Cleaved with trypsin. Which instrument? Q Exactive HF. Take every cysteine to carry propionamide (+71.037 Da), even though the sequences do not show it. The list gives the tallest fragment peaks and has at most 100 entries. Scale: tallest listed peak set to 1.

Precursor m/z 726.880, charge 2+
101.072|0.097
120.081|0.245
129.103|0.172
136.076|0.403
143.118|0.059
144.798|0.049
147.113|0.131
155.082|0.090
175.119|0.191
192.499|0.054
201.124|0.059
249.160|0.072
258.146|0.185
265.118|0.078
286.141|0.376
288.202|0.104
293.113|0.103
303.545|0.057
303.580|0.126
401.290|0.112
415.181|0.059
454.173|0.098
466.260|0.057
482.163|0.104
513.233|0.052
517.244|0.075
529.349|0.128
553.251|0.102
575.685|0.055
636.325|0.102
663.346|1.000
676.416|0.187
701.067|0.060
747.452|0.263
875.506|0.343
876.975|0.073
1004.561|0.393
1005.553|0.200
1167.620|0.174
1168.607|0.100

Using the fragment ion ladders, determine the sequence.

Converting the precursor at m/z 726.880 (2+) to neutral mass gives 1451.745 Da.

y series, read from the C-terminus, starting from water plus a proton (19.018):
y1 175.119: +156.101 = R
y2 288.202: +113.083 = L/I
y3 401.290: +113.088 = L/I
y4 529.349: +128.059 = Q
y5 676.416: +147.067 = F
y6 747.452: +71.036 = A
y7 875.506: +128.054 = Q
y8 1004.561: +129.055 = E
y9 1167.620: +163.059 = Y
End of the y ladder to MH+: 285.13 = a mass that would fit E + R, or V + W

These steps get as far as [gap 285.13]YEQAFQLLR, leaving the gaps open. I and L are not distinguished.

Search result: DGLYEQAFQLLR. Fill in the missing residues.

The gap of 285.13 is DGL, calculated 285.132.
Whole peptide: calculated 1451.741 Da, measured 1451.745.

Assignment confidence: 99%
Peak annotations: 136.076 immonium Y; 1004.561 y8; 286.141 b3; 875.506 y7; 747.452 y6; 120.081 immonium F; 175.119 y1; 676.416 y5; 258.146 a3; 1167.620 y9; 529.349 y4; 401.290 y3; 288.202 y2; 293.113 internal YE; 101.072 immonium Q; 265.118 internal YE-CO